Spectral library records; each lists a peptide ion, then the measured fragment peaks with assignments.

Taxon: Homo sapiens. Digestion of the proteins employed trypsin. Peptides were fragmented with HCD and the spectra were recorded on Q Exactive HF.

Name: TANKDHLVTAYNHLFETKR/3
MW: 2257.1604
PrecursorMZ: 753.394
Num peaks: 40
157.13 18
173.09 23 b2
175.12 25 y1
185.13 37
226.12 14
228.17 14
244.17 30
256.17 31
282.18 17
428.29 22
465.76 16 y7++
466.31 22
574.87 100
625.40 20
680.37 63 y5
683.45 24
690.35 21 y11++
696.03 14 y17+++
733.36 16 b13++
747.72 38 parent-NH3+++
793.46 52 y6
801.51 18
864.96 18 y14++
867.57 25
879.47 13 b8
905.60 15
922.48 18 y15++
930.52 24 y7
939.61 13
940.60 14
953.58 12
954.01 18
954.56 17
1043.54 12 y17++
1044.56 25 y8
1135.72 28
1136.72 36
1148.74 78
1328.66 18 b12
1379.72 17 y11
Confidence: 99%

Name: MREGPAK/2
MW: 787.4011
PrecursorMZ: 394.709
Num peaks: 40
56.05 9
60.06 7
70.07 75 Imm-P
72.08 34
84.08 84 Imm-K-NH3
86.10 9
102.06 7 Imm-E
104.05 23 Imm-M
112.09 6 Imm-R-NH3
129.10 100 y1-H2O
130.09 62 y1-NH3
140.11 37
141.07 9
147.11 89 y1
159.08 11
175.12 25
187.07 11
201.07 7
218.15 13 y2
219.08 7
221.13 10
247.08 6
270.22 13
271.12 7 b2-NH3
272.65 36
286.14 11 b5++
303.25 15
307.66 7
372.22 7 y4
385.74 10
386.20 9
430.23 12
447.23 10
474.21 38 b4
490.30 7
501.27 10 y5
531.33 9
544.28 28
614.31 32 a6
642.30 30 b6
Confidence: 99%